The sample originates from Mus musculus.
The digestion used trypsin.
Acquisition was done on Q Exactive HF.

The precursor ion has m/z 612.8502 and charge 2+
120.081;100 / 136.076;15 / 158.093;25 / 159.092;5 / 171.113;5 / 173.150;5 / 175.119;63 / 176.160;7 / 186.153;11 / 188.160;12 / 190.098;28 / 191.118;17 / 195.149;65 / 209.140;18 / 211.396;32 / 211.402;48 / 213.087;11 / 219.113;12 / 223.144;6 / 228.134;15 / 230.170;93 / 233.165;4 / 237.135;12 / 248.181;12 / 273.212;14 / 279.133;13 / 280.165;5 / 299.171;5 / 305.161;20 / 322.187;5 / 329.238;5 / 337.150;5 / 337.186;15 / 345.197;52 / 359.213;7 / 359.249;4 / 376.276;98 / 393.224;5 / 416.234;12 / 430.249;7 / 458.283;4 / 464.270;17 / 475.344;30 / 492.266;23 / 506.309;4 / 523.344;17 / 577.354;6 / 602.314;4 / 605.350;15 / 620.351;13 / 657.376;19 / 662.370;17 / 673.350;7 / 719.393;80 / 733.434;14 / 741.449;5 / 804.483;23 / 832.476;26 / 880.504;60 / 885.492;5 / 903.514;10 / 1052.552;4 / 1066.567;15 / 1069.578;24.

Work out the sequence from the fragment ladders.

The precursor has m/z 612.8502 and charge 2+, which gives a neutral mass of 1223.686 Da.

y series, read from the C-terminus, starting from water plus a proton (19.018):
y1 175.119: +156.101 = R
y2 322.187: +147.068 = F
y3 393.224: +71.037 = A
y4 506.309: +113.085 = L/I
y(n) 620.351: +114.042 = maybe N, or G + G
y(n) 733.434: +113.083 = L/I
y(n) 880.504: +147.070 = F
Subtract the last y ion from the whole peptide (MH+): 344.19 = D with the terminal +229.16

We read the b series from the N-terminus, starting from a proton (1.007):
b1 345.197: +344.190 = D with the terminal +229.16
b2 492.266: +147.069 = F
b3 605.350: +113.084 = L/I
b4 662.370: +57.020 = G
b5 719.393: +57.023 = G
b6 832.476: +113.083 = L/I
b7 903.514: +71.038 = A
From the final b ion to the whole peptide (MH+ minus water): 303.17 = maybe F + R; order not shown

The matching peptide is (tmt)-DFLGGLAFR; 1223.687 Da is its calculated mass. The mass differences alone cannot distinguish L from I.

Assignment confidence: 99%
Fragment ions: {"120.081": "immonium F", "158.093": "y1-NH3", "171.113": "int(LG)", "175.119": "y1", "191.118": "int(AF-CO)", "219.113": "int(AF)", "228.134": "int(LGG)", "230.170": "cleaved tag", "299.171": "int(GGLA)", "305.161": "y2-NH3", "322.187": "y2", "345.197": "b1", "393.224": "y3", "464.270": "a2", "492.266": "b2", "506.309": "y4", "577.354": "a3", "605.350": "b3", "620.351": "y6", "662.370": "b4", "719.393": "b5", "733.434": "y7", "804.483": "a6", "832.476": "b6", "880.504": "y8", "903.514": "b7"}